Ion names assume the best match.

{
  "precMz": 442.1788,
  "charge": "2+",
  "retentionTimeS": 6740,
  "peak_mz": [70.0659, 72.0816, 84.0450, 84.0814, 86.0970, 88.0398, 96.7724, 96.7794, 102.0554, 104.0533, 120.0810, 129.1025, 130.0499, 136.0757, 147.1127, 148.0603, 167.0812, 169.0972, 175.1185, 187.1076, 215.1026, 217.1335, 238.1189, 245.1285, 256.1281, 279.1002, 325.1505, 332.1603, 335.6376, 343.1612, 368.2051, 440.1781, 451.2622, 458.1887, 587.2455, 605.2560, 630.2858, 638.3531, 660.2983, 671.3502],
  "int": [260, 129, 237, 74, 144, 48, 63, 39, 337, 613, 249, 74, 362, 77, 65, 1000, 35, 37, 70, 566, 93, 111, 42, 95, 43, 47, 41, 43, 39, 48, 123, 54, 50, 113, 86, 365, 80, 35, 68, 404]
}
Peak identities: 148.0603 -> y1 | 279.1002 -> y2 | 245.1285 -> b2 | 332.1603 -> b3 | 605.2560 -> b6 | 130.0499 -> y1-H2O | 587.2455 -> b6-H2O | 217.1335 -> a2 | 238.1189 -> int PSA-H2O | 256.1281 -> int PSA | 343.1612 -> int PSAS | 458.1887 -> int PSASD | 70.0659 -> immonium P | 84.0450 -> immonium E-H2O | 88.0398 -> immonium D | 102.0554 -> immonium E | 104.0533 -> immonium M | 120.0810 -> immonium F
First choice: FPSASDME, good
Formula: C37H54N8O15S; Precursor error: +0.1 ppm; Backbone bonds with an ion: 4 of 7; Measured neutral mass: 882.343 Da; Peptide ends: one end was not made by the enzyme

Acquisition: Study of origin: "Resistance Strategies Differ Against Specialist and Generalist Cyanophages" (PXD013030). Experimental condition: organism: Synechococcus; treatment: cyanophage infection. For digestion, trypsin was used. The instrument was Q Exactive, and the fragmentation method was HCD.